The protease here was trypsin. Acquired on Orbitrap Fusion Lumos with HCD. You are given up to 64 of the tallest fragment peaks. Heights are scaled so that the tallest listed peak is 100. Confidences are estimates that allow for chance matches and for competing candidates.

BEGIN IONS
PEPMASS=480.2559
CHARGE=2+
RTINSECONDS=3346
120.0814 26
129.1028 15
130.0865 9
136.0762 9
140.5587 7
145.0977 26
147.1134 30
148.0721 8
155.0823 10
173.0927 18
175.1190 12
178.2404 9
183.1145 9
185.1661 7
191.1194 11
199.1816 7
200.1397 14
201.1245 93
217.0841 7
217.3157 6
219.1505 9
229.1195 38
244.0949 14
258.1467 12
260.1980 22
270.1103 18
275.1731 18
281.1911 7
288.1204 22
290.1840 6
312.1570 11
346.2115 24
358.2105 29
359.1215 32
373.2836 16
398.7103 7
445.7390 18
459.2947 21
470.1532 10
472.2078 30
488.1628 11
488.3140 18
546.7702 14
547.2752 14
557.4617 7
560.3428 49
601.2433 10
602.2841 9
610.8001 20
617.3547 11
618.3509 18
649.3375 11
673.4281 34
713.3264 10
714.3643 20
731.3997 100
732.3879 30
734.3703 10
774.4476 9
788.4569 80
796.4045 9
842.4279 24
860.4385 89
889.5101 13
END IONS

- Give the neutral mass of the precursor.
  958.497 Da [(m/z − 1.00728) × 2].

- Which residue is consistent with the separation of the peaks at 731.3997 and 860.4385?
  Gap of 129.0388 observed, consistent with residue mass 129.0426 for glutamate (E).

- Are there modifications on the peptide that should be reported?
  None to report.

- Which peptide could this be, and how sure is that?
  1) VENEDLIK (confidence 99%)

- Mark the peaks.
  147.1134 [y1]; 260.1980 [y2]; 373.2836 [y3]; 488.3140 [y4]; 617.3547 [y5]; 731.3997 [y6]; 860.4385 [y7]; 229.1195 [b2]; 472.2078 [b4]; 129.1028 [y1-18]; 130.0865 [y1-17]; 714.3643 [y6-17]; 842.4279 [y7-18]; 201.1245 [a2]; 359.1215 [internal NED]; 488.1628 [internal ENED]
Further peaks fit a co-eluting peptide: ATDLTLAQK (2+, m/z 480.77): 173.0927 [b2]; 275.1731 [y2]; 288.1204 [b3]; 346.2115 [y3]; 459.2947 [y4]; 560.3428 [y5]; 673.4281 [y6]; 788.4569 [y7]; 889.5101 [y8]